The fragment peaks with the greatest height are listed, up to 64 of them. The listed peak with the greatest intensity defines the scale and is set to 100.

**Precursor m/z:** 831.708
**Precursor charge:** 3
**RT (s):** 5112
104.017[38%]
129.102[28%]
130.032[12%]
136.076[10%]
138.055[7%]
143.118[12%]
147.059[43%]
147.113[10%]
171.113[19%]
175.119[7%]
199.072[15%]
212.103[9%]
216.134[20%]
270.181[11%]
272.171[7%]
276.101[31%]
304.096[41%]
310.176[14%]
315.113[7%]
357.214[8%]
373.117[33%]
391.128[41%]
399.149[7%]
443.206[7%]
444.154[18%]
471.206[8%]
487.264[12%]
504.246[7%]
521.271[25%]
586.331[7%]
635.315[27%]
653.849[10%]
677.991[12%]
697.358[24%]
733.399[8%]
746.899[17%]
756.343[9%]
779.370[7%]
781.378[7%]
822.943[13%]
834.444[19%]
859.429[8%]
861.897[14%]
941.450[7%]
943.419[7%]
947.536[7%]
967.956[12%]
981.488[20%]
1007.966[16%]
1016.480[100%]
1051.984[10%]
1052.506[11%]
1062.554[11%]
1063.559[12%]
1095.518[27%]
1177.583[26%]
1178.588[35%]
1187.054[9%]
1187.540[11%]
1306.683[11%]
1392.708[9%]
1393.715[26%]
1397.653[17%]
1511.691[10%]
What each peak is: 129.102 [y1-H2O], 136.076 [immonium Y], 147.059 [a1], 147.113 [y1], 212.103 [internal-NP], 276.101 [a2], 304.096 [b2], 310.176 [y2], 315.113 [internal-PGC[Carbamidomethyl]], 373.117 [b3-H2O], 391.128 [b3], 444.154 [b4-H2O], 504.246 [y4-NH3], 521.271 [y4], 635.315 [y5], 781.378 [y12^2], 859.429 [y14^2], 967.956 [y16^2], 1007.966 [y17-NH3^2], 1016.480 [y17^2], 1095.518 [y19^2]
Putative IDs:
  C[Propionamide]ESAPGC[Carbamidomethyl]GVWQRPMIDNPNYK [0.75]

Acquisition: The sample analysed here came from Mus musculus. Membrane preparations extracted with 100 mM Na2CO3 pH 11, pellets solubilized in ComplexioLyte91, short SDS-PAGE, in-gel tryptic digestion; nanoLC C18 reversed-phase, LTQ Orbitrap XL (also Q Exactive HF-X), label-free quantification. Experimental condition: genotype: wild type; material: kidney; extract: integral membrane fraction (carbonate-extracted); time: adult. For digestion, trypsin was used.